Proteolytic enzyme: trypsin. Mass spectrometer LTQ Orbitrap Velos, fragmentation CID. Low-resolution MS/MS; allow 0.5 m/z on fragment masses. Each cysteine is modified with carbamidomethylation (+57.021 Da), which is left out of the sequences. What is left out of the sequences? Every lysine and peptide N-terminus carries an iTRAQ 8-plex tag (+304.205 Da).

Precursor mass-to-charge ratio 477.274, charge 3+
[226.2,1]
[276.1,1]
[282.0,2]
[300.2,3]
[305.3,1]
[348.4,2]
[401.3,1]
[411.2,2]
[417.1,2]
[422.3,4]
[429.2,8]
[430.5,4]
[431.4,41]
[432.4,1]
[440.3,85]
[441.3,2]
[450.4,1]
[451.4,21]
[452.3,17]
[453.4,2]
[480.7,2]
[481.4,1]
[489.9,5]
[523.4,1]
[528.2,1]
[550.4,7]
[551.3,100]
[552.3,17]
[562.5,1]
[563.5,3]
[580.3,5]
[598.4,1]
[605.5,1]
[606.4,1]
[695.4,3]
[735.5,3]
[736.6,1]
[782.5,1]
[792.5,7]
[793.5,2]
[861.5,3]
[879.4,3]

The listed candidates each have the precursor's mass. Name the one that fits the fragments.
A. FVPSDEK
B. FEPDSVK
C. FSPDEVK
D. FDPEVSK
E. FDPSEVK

The answer is FVPSDEK, option A. Matches (b and y ions) = 12 for A, 7 for B, 6 for C, 6 for D and 7 for E.

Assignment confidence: 0.99
Peak annotations: y1 at 451.4, y2 at 580.3, y3 at 695.4, y4 at 782.5, y5 at 879.4, y5++ at 440.3, y6++ at 489.9, b2 at 551.3, b4 at 735.5, y5-H2O at 861.5, y5-H2O++ at 431.4, b2 iso1 at 552.3, b4 iso1 at 736.6